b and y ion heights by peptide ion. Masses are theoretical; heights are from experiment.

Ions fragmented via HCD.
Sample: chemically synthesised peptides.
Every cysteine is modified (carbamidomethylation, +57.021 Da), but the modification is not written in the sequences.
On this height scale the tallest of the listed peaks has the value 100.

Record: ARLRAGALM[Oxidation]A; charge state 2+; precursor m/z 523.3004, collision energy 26
- 228.146,5 <b2>
- 237.090,16 <y2>
- 284.688,1 <b5++>
- 313.198,2 <b6++>
- 341.230,1 <b3>
- 348.717,2 <b7++>
- 350.174,4 <y3>
- 405.259,6 <b8++>
- 478.777,23 <b9++>
- 487.782,100 <y9++>
- 497.331,2 <b4>
- 549.270,3 <y6>
- 705.371,1 <y7>
- 818.455,7 <y8>

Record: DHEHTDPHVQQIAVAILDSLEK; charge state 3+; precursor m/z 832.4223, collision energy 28
- 147.113,8 <y1>
- 253.093,8 <b2>
- 382.136,7 <b3>
- 476.271,6 <y4>
- 485.194,5 <b8++>
- 519.195,3 <b4>
- 534.728,3 <b9++>
- 591.298,3 <y5>
- 598.758,3 <b10++>
- 620.242,6 <b5>
- 662.787,11 <b11++>
- 704.383,6 <y6>
- 714.409,3 <y13++>
- 719.329,9 <b12++>
- 735.269,73 <b6>
- 754.847,9 <b13++>
- 817.467,4 <y7>
- 839.900,6 <b15++>
- 880.999,100 <y16++>
- 888.504,10 <y8>
- 938.512,2 <y17++>
- 987.572,5 <y9>
- 989.036,2 <y18++>
- 1057.566,5 <y19++>
- 1058.609,14 <y10>
- 1122.087,3 <y20++>
- 1171.693,5 <y11>
- 1299.752,4 <y12>
- 1427.810,4 <y13>
- 1526.879,3 <y14>

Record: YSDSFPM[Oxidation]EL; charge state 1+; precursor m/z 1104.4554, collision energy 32
- 251.103,3 <b2>
- 261.145,2 <y2>
- 366.130,3 <b3>
- 408.180,14 <y3>
- 453.162,3 <b4>
- 505.233,100 <y4>
- 600.230,1 <b5>
- 652.301,4 <y5>

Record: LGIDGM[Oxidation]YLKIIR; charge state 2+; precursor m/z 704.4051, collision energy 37
- 171.113,70 <b2>
- 175.119,100 <y1>
- 288.203,33 <y2>
- 399.224,10 <b4>
- 401.287,41 <y3>
- 403.268,8 <y6++>
- 505.297,28 <y8++>
- 529.382,68 <y4>
- 562.810,11 <y9++>
- 642.466,46 <y5>
- 805.529,89 <y6>
- 1009.586,13 <y8>
- 1124.613,37 <y9>

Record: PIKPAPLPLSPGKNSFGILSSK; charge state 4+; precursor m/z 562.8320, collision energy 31
- 147.113,4 <y1>
- 211.144,36 <b2>
- 234.145,7 <y2>
- 254.168,1 <b5++>
- 302.694,34 <b6++>
- 321.177,13 <y3>
- 339.239,11 <b3>
- 359.237,56 <b7++>
- 407.763,20 <b8++>
- 412.231,5 <y12+++>
- 434.261,12 <y4>
- 436.292,3 <b4>
- 441.242,1 <y13+++>
- 464.305,6 <b9++>
- 507.329,23 <b5>
- 507.821,4 <b10++>
- 511.287,53 <y15+++>
- 540.806,2 <y10++>
- 547.345,1 <y5>
- 569.317,7 <y11++>
- 581.333,2 <y17+++>
- 604.366,22 <y6>
- 604.382,22 <b6>
- 617.843,64 <y12++>
- 661.359,83 <y13++>
- 680.061,3 <y20+++>
- 717.466,36 <b7>
- 717.901,20 <y14++>
- 749.443,2 <b15++>
- 751.435,6 <y7>
- 766.428,100 <y15++>
- 822.970,5 <y16++>
- 822.977,5 <b16++>
- 838.467,8 <y8>
- 851.488,2 <b17++>
- 871.496,2 <y17++>
- 927.603,1 <b9>
- 952.510,8 <y9>
- 955.541,2 <y19++>
- 1014.635,2 <b10>
- 1080.605,1 <y10>
- 1137.626,2 <y11>
- 1234.679,8 <y12>
- 1321.711,2 <y13>

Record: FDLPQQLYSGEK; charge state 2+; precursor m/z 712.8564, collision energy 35
- 147.113,43 <y1>
- 263.103,98 <b2>
- 333.177,16 <y3>
- 420.209,39 <y4>
- 525.267,100 <y9++>
- 581.809,11 <y10++>
- 583.272,39 <y5>
- 696.356,35 <y6>
- 824.415,44 <y7>
- 952.473,26 <y8>
- 1049.526,91 <y9>
- 1162.610,8 <y10>
- 1277.637,10 <y11>

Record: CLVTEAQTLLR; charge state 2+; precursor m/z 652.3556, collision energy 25
- 175.119,7 <y1>
- 274.122,70 <b2>
- 288.203,6 <y2>
- 373.190,45 <b3>
- 401.287,4 <y3>
- 466.264,1 <y8++>
- 474.238,9 <b4>
- 502.335,8 <y4>
- 515.798,3 <y9++>
- 603.281,4 <b5>
- 630.393,10 <y5>
- 674.318,3 <b6>
- 701.430,28 <y6>
- 802.376,1 <b7>
- 830.473,26 <y7>
- 931.521,100 <y8>
- 1016.508,1 <b9>
- 1030.589,80 <y9>
- 1143.673,3 <y10>

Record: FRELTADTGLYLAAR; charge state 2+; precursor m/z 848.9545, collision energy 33
- 175.119,41 <y1>
- 246.156,6 <y2>
- 304.177,14 <b2>
- 317.193,7 <y3>
- 430.277,4 <y4>
- 433.219,7 <b3>
- 496.246,3 <b9++>
- 546.303,3 <b4>
- 552.788,6 <b10++>
- 576.306,2 <y11++>
- 593.341,5 <y5>
- 634.320,5 <b11++>
- 647.351,3 <b5>
- 706.425,3 <y6>
- 718.388,4 <b6>
- 763.446,11 <y7>
- 775.420,6 <y14++>
- 833.415,82 <b7>
- 864.494,100 <y8>
- 934.463,4 <b8>
- 979.521,16 <y9>
- 991.484,14 <b9>
- 1050.558,23 <y10>
- 1104.568,20 <b10>
- 1151.605,26 <y11>
- 1264.690,14 <y12>
- 1267.632,18 <b11>
- 1380.716,6 <b12>
- 1393.732,23 <y13>
- 1451.753,6 <b13>
- 1522.790,10 <b14>

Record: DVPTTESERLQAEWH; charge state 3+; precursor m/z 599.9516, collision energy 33
- 156.077,100 <y1>
- 215.103,9 <b2>
- 342.156,20 <y2>
- 392.193,1 <y6++>
- 470.243,1 <y7++>
- 471.199,3 <y3>
- 508.238,1 <b9++>
- 514.251,3 <b5>
- 534.765,2 <y8++>
- 542.236,4 <y4>
- 578.281,21 <y9++>
- 642.802,7 <y10++>
- 643.293,5 <b6>
- 693.326,32 <y11++>
- 743.850,32 <y12++>
- 783.378,3 <y6>
- 792.376,23 <y13++>
- 939.480,1 <y7>
- 1155.554,1 <y9>

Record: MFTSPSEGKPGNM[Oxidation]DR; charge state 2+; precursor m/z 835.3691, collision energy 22
- 175.119,19 <y1>
- 279.116,8 <b2>
- 467.196,12 <b4>
- 602.275,77 <y11++>
- 645.791,40 <y12++>
- 696.315,49 <y13++>
- 705.298,100 <y6>
- 769.849,8 <y14++>
- 780.323,13 <b7>
- 890.415,33 <y8>
- 965.440,41 <b9>
- 1203.542,49 <y11>
- 1495.619,12 <b14>

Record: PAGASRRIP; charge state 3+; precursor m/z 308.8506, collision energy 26
- 116.071,7 <y1>
- 169.097,2 <b2>
- 378.727,24 <y7++>
- 385.256,2 <y3>
- 405.241,4 <b8++>
- 414.246,100 <y8++>

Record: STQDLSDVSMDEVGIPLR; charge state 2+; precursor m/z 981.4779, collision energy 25
- 175.119,4 <y1>
- 385.256,100 <y3>
- 432.173,9 <b4>
- 545.257,8 <b5>
- 555.361,29 <y5>
- 846.384,21 <b8>
- 887.438,11 <y16++>
- 1029.540,10 <y9>
- 1116.572,71 <y10>
- 1215.640,20 <y11>
- 1330.667,29 <y12>
- 1417.699,42 <y13>
- 1577.700,8 <b15>

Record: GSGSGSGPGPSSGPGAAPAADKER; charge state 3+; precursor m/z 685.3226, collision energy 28
- 175.119,4 <y1>
- 216.632,1 <y3++>
- 304.162,1 <y2>
- 393.709,54 <y7++>
- 429.227,14 <y8++>
- 432.257,5 <y3>
- 464.746,3 <y9++>
- 541.783,28 <y11++>
- 547.283,3 <y4>
- 570.294,11 <y12++>
- 587.242,4 <b8>
- 613.810,3 <y13++>
- 618.321,4 <y5>
- 644.263,9 <b9>
- 689.358,6 <y6>
- 705.852,6 <y15++>
- 734.363,4 <y16++>
- 741.316,2 <b10>
- 786.410,100 <y7>
- 828.348,8 <b11>
- 857.448,19 <y8>
- 915.380,6 <b12>
- 928.485,6 <y9>
- 940.424,2 <b23++>
- 972.402,13 <b13>
- 985.506,6 <y10>
- 1082.559,6 <y11>
- 1126.476,5 <b15>
- 1139.580,2 <y12>
- 1197.513,4 <b16>
- 1268.550,9 <b17>

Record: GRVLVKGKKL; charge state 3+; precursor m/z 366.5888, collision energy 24
- 132.102,20 <y1>
- 223.160,15 <y4++>
- 260.197,23 <y2>
- 287.208,14 <y5++>
- 313.198,15 <b3>
- 336.742,9 <y6++>
- 419.785,41 <b8++>
- 426.282,81 <b4>
- 445.313,58 <y4>
- 483.832,66 <b9++>
- 525.351,100 <b5>
- 573.408,47 <y5>
- 653.446,10 <b6>